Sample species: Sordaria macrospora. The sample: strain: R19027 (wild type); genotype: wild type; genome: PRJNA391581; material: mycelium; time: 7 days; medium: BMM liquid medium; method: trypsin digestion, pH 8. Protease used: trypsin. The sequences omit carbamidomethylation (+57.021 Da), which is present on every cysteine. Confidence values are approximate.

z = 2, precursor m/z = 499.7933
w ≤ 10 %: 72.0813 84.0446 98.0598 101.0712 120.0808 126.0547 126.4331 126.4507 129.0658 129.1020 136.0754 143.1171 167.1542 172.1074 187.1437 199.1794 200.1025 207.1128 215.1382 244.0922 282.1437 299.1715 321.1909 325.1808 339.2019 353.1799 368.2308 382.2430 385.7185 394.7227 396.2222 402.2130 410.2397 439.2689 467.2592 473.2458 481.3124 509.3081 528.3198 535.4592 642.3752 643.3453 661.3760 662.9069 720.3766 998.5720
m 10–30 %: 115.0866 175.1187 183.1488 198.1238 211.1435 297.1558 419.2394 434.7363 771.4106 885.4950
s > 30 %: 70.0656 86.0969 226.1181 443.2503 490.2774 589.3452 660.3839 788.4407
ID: IPQAVAPFR (99%)
Modifications: none | Monoisotopic mass: 997.5709 Da | Precursor error: +1.1 ppm | Bonds covered: 7 of 8 | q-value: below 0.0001 | Measured neutral mass: 997.572 Da
Fragment ions: y1 175.1187, y3 419.2394, y4 490.2774, y5 589.3452, y6 660.3839, y7 788.4407, y7++ 394.7227, y8 885.4950, y8++ 443.2503, b2 211.1435, b3 339.2019, b4 410.2397, b5 509.3081, y3-NH3 402.2130, y4-NH3 473.2458, y7-NH3 771.4106, y8-NH3++ 434.7363, b3-H2O 321.1909, a2 183.1488, a4 382.2430, a5 481.3124, parent 998.5720, int. QA-CO 172.1074, int. PQ-CO 198.1238, int. QA 200.1025, int. PQ 226.1181, int. PQA 297.1558, int. QAV 299.1715, int. PQAV 396.2222, int. PQAVA 467.2592, immonium P 70.0656, immonium V 72.0813, immonium Q-NH3 84.0446, immonium L/I 86.0969, immonium Q 101.0712, immonium F 120.0808